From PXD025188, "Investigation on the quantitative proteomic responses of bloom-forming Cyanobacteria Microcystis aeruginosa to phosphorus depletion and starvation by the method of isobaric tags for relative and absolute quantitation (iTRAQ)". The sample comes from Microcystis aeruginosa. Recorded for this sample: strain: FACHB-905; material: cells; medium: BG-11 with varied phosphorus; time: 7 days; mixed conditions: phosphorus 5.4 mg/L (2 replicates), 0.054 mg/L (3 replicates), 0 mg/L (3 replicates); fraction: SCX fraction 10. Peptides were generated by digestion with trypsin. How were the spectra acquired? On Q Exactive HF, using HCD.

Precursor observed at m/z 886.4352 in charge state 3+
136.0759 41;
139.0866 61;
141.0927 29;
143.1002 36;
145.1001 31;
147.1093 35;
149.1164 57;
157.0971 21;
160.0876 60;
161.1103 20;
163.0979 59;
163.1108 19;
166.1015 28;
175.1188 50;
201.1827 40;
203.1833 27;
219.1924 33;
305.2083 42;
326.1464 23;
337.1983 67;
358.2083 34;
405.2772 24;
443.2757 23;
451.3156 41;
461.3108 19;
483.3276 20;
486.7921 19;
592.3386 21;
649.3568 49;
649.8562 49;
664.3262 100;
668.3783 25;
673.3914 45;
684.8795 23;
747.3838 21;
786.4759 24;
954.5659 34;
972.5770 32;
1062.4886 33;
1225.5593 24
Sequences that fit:
1. (+304.21)-RPDIVSPGGNAYGEEM(+15.99)TATCLR (90%)
Modifications: an iTRAQ 8-plex tag on the N-terminus and oxidation on M16
Formula: C104[13C]7H181N32[15N]O38S2
Calculated monoisotopic mass: 2656.2892 Da
Mass error: -2.0 ppm
Share of listed intensity explained: 40%
Organism: Microcystis aeruginosa
Neutral mass: 2656.284 Da
Fragment annotation: b3^2 at 337.20, y1 at 175.12, b10^2+i at 649.86, b10^2 at 649.36, b3 at 673.39, Y immonium at 136.08, b6-H2O at 954.57, y10-CH4SO at 1062.49, b6 at 972.58, b4 at 786.48, internal-PGGN at 326.15, b5^2 at 443.28, b11^2 at 684.88, y7-CH4SO at 747.38, b9^2 at 592.34, b1 at 461.31, b6^2 at 486.79